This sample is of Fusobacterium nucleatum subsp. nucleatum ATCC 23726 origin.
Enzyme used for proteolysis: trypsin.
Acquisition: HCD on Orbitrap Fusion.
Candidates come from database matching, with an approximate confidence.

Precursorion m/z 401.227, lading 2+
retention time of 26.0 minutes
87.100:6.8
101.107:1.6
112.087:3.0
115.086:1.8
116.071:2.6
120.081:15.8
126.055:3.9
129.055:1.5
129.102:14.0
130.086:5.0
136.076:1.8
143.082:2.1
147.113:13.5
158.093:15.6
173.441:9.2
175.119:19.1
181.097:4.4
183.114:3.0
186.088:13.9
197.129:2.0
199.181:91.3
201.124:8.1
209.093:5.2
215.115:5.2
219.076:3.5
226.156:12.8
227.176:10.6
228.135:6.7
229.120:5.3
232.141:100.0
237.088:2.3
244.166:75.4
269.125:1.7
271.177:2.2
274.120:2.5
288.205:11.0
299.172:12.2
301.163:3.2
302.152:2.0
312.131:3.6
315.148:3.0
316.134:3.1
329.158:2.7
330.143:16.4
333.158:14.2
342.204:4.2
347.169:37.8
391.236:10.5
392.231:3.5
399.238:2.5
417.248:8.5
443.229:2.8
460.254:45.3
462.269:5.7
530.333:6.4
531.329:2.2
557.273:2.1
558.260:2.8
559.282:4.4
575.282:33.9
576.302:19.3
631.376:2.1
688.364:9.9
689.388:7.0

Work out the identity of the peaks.
Imm-R-NH3 at 112.087 | y1-NH3 at 158.093 | y1 at 175.119 | a2 at 199.181 | int(LD-CO) at 201.124 | y2-NH3 at 215.115 | b2 at 227.176 | int(LD) at 229.120 | y2 at 232.141 | y3-H2O at 329.158 | y3-NH3 at 330.143 | b3 at 342.204 | y3 at 347.169 | y4-NH3 at 443.229 | y4 at 460.254 | y5-H2O at 557.273 | y5-NH3 at 558.260 | y5 at 575.282 | y6 at 688.364

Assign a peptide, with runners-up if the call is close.
LLDIN(deam)GR
Reliability: confident

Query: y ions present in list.
y1, y2, y3, y4, y5 and y6.

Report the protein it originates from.
Thiamine biosynthesis protein (HMPREF0397_0208, D5RAH3), residues 164 to 170.

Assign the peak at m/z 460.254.
m/z 460.254 = y4; the last 4 residues (INGR), charge 1+.